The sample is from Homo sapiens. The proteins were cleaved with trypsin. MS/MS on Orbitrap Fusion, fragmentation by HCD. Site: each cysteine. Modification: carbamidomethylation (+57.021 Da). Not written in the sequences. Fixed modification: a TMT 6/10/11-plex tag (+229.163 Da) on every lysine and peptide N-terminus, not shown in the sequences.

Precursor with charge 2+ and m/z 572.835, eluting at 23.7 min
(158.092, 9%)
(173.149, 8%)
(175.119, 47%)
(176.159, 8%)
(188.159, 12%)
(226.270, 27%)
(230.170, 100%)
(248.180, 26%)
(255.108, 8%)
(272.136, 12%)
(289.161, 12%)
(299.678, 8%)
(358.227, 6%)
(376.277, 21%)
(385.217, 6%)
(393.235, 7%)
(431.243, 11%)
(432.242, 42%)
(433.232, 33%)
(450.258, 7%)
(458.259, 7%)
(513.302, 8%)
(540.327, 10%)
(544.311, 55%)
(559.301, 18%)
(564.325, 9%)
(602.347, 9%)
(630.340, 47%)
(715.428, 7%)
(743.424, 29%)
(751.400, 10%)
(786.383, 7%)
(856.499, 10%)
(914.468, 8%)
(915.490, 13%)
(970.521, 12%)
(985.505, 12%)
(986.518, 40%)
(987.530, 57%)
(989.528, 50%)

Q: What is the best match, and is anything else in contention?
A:
1) GGNTAILNR: 0.99

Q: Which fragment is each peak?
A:
* 175.119 = y1
* 289.161 = y2
* 458.259 = b3
* 559.301 = b4
* 630.340 = b5
* 743.424 = b6
* 856.499 = b7
* 158.092 = y1-NH3
* 272.136 = y2-NH3
* 385.217 = y3-NH3
* 602.347 = a5
* 715.428 = a6
* 564.325 = precursor-NH3(2+)
* 230.170 = tag ion

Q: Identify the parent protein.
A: Protocadherin Fat 1 (FAT1, Q14517), residues 102 to 110.

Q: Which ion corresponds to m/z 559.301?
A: m/z: 559.301 | Ion: b4 | Description: the first 4 residues (GGNT), charge 1+

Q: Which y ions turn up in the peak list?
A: y1 and y2.